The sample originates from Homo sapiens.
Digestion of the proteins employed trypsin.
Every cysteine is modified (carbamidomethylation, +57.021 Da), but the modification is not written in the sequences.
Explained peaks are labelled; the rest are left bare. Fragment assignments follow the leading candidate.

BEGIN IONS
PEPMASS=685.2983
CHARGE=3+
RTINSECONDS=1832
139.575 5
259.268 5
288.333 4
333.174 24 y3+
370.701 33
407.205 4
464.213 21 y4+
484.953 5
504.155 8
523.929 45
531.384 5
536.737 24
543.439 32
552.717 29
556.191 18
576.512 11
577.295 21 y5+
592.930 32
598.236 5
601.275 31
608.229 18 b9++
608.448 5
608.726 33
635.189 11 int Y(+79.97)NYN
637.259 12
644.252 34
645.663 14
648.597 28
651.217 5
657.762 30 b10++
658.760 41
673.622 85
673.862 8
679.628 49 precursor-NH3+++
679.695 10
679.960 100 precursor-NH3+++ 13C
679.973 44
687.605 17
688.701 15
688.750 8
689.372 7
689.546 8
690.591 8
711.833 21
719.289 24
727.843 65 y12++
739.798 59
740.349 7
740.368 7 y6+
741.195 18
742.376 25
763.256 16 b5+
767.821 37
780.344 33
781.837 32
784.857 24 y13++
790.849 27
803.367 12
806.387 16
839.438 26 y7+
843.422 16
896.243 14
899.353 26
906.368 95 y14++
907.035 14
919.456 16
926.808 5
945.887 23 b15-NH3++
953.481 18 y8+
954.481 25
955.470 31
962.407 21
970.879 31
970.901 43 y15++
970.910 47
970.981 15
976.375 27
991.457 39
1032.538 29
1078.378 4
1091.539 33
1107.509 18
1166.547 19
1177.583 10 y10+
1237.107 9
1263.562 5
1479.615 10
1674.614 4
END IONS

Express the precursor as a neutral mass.
Taking the proton mass 1.00728 off the m/z and then multiplying by 3 gives 2052.873 Da.

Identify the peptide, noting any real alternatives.
LEY(+79.97)NYNSHNVYIMADK
Estimated probability: 0.90
Alternative assignments: LEYNY(+79.97)NSHNVYIMADK, 0.05

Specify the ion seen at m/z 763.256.
The ion at m/z 763.256 is b5+, corresponding to the first 5 residues (LEYNY), charge 1+.

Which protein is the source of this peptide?
Green fluorescent protein (GFP, P42212, Aequorea victoria), residues 141 to 156.

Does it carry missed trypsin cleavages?
Zero missed sites.